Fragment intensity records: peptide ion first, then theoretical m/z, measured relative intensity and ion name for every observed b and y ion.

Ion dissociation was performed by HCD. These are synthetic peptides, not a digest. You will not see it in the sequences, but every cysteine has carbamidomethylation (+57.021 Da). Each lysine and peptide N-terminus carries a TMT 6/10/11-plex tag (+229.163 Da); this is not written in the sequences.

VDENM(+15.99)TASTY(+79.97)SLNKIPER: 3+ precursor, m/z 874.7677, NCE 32
175.1190, 49 y1 | 304.1616, 3 y2 | 329.2386, 25 b1 | 401.2143, 100 y3 | 436.2818, 13 y5²⁺ | 444.2656, 52 b2 | 493.3032, 19 y6²⁺ | 514.2984, 22 y4
549.8453, 9 y7²⁺ | 573.3082, 16 b3 | 593.3613, 13 y8²⁺ | 687.3511, 15 b4 | 714.8761, 9 y9²⁺ | 765.4000, 12 y10²⁺ | 808.9160, 27 y11²⁺ | 834.3865, 11 b5
844.4345, 36 y12²⁺ | 894.9584, 10 y13²⁺ | 935.4341, 4 b6 | 985.5992, 7 y6 | 1006.4713, 10 b7 | 1025.4976, 4 y15²⁺ | 1055.0024, 7 b14²⁺ | 1090.0188, 6 y16²⁺
1111.5444, 18 b15²⁺ | 1147.5323, 6 y17²⁺ | 1224.5922, 11 b17²⁺

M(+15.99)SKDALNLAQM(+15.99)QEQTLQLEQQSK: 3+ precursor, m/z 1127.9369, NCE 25
463.3078, 67 y2 | 468.7649, 67 b4²⁺ | 591.3663, 33 y3 | 709.9075, 33 b9²⁺ | 719.4249, 67 y4 | 773.9368, 33 b10²⁺ | 847.4545, 33 b11²⁺ | 848.4675, 100 y5
911.4838, 33 b12²⁺ | 961.5516, 100 y6 | 976.0051, 67 b13²⁺ | 1040.0344, 67 b14²⁺ | 1074.5620, 67 y16²⁺ | 1089.6101, 100 y7 | 1090.5582, 100 b15²⁺ | 1147.1002, 100 b16²⁺
1202.6942, 67 y8 | 1211.1295, 100 b17²⁺ | 1267.6716, 67 b18²⁺ | 1303.7419, 33 y9 | 1332.1929, 33 b19²⁺

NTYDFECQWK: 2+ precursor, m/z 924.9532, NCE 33
344.2131, 47 b1 | 376.2757, 66 y1 | 445.2608, 33 b2 | 562.3550, 48 y2 | 608.3242, 19 b3 | 690.4136, 19 y3 | 723.3511, 100 b4 | 850.4443, 37 y4
870.4195, 19 b5 | 979.4869, 17 y5 | 999.4621, 34 b6 | 1126.5553, 50 y6 | 1159.4928, 12 b7 | 1241.5823, 18 y7 | 1287.5513, 20 b8 | 1404.6455, 12 y8
1473.6306, 8 b9 | 1505.6932, 6 y9

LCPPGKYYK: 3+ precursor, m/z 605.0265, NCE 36
343.2543, 43 b1 | 376.2757, 16 y1 | 503.2849, 50 b2 | 530.3338, 4 y4²⁺ | 539.3391, 13 y2 | 556.3386, 9 b6²⁺ | 558.8445, 6 y5²⁺ | 600.3377, 3 b3
607.3709, 25 y6²⁺ | 637.8702, 7 b7²⁺ | 655.8973, 100 y7²⁺ | 697.3904, 1 b4 | 702.4024, 13 y3 | 719.4019, 4 b8²⁺ | 735.9126, 51 y8²⁺ | 754.4119, 2 b5
1116.6818, 5 y5 | 1213.7345, 10 y6 | 1310.7872, 10 y7

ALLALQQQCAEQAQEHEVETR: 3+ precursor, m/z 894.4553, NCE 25
175.1190, 22 y1 | 276.1666, 82 y2 | 301.2073, 13 b1 | 385.6932, 21 y6²⁺ | 405.2092, 51 y3 | 414.2914, 17 b2 | 450.2145, 6 y7²⁺ | 504.2776, 48 y4
514.2438, 12 y8²⁺ | 527.3754, 40 b3 | 549.7623, 24 y9²⁺ | 598.4125, 82 b4 | 613.7916, 26 y10²⁺ | 633.3203, 42 y5 | 678.3129, 22 y11²⁺ | 711.4966, 95 b5
713.8315, 20 y12²⁺ | 770.3792, 60 y6 | 793.8468, 25 y13²⁺ | 839.5552, 100 b6 | 857.8761, 19 y14²⁺ | 899.4218, 40 y7 | 921.9054, 16 y15²⁺ | 967.6138, 45 b7
985.9347, 8 y16²⁺ | 1025.0228, 24 b16²⁺ | 1027.4803, 48 y8 | 1042.4767, 8 y17²⁺ | 1077.9952, 8 y18²⁺ | 1089.5442, 38 b17²⁺ | 1095.6724, 37 b8 | 1098.5175, 53 y9
1134.5374, 7 y19²⁺ | 1139.0784, 30 b18²⁺ | 1191.0793, 4 y20²⁺ | 1203.5997, 40 b19²⁺ | 1226.5760, 32 y10 | 1254.1235, 9 b20²⁺ | 1255.7030, 12 b9 | 1326.7401, 10 b10
1355.6187, 25 y11 | 1426.6558, 23 y12 | 1455.7827, 16 b11 | 1583.8413, 5 b12 | 1586.6864, 17 y13 | 1654.8784, 4 b13 | 1714.7450, 4 y14 | 1842.8035, 2 y15
1911.9796, 2 b15